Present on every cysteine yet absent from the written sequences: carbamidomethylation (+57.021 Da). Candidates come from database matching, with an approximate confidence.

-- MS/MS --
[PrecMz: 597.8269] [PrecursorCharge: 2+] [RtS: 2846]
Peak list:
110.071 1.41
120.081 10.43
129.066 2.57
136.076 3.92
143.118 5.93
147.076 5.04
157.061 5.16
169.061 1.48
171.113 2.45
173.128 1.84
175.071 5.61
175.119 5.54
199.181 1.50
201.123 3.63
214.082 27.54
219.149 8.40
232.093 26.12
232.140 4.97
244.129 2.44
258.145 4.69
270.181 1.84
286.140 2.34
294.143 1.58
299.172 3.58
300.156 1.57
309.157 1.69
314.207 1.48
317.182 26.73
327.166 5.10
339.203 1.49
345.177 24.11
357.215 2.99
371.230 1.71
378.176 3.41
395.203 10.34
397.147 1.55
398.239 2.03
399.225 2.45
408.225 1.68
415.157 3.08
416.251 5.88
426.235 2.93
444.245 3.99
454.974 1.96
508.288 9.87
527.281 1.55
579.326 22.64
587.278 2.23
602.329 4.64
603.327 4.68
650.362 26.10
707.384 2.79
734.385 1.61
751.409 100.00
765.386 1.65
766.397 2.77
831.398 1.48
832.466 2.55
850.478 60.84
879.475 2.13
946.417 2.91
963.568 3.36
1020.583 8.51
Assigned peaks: 175.119 [y1] | 232.140 [y2] | 395.203 [y3] | 508.288 [y4] | 579.326 [y5] | 650.362 [y6] | 751.409 [y7] | 850.478 [y8] | 963.568 [y9] | 1020.583 [y10] | 175.071 [b2] | 232.093 [b3] | 345.177 [b4] | 444.245 [b5] | 378.176 [y3-NH3] | 734.385 [y7-NH3] | 832.466 [y8-H2O] | 157.061 [b2-H2O] | 214.082 [b3-H2O] | 327.166 [b4-H2O] | 426.235 [b5-H2O] | 527.281 [b6-H2O] | 147.076 [a2] | 317.182 [a4] | 416.251 [a5] | 143.118 [internal-GL-CO] | 171.113 [internal-GL] | 173.128 [internal-VT-CO] | 201.123 [internal-VT] | 244.129 [internal-TAA] | 258.145 [internal-SGL] | 270.181 [internal-GLV] | 314.207 [internal-LVT] | 357.215 [internal-SGLV] | 371.230 [internal-GLVT] | 136.076 [imm. Y]
Putative peptide: SSGLVTAALYGR
Confidence: near certain
PTMs: none
Molecular formula: C52H87N15O17
Calculated mass: 1193.6404 Da
Error: -1.0 ppm
Species: Homo sapiens
Residues whose order the peaks leave open: none

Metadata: Derived from Homo sapiens. Fragmentation used: HCD.